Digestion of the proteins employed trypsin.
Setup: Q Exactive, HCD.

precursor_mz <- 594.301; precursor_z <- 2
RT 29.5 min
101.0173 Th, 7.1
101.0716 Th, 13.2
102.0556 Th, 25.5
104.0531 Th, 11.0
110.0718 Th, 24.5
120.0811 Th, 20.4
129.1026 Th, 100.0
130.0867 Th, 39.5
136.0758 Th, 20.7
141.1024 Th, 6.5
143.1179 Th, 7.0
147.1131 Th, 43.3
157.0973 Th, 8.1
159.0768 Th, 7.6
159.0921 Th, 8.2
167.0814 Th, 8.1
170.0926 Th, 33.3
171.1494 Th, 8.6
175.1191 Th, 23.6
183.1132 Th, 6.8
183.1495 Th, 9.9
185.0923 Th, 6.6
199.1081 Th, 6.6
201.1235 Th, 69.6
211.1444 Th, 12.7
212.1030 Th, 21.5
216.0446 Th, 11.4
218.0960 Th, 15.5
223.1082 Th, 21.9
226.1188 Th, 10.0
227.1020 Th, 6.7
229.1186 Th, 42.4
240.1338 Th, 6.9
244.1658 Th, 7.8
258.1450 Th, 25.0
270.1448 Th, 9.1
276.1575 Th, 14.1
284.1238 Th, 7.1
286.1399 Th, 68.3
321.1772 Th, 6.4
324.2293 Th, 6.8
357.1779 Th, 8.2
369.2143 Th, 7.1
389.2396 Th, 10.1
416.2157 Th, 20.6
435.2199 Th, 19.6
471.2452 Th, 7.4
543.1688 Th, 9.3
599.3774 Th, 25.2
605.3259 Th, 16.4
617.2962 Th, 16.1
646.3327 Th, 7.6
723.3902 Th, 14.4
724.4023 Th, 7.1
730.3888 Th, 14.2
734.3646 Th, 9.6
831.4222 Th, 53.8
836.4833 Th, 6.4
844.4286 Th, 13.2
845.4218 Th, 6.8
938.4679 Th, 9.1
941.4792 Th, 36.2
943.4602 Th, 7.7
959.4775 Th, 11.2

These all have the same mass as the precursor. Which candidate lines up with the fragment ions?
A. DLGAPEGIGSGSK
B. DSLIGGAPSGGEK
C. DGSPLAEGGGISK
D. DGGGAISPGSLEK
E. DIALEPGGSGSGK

DLGAPEGIGSGSK, labeled A.

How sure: very high, 99%
Interpreted peaks: 102.06: imm. E, 129.10: y1-H2O, 130.09: y1-NH3, 147.11: y1, 199.11: internal PE-CO, 201.12: a2, 226.12: internal GAP, 227.10: internal PE, 229.12: b2, 258.15: a3, 284.12: internal PEG, 286.14: b3, 357.18: b4, 416.22: y9++, 435.22: y5, 605.33: y7, 734.36: y8, 831.42: y9, 959.48: y11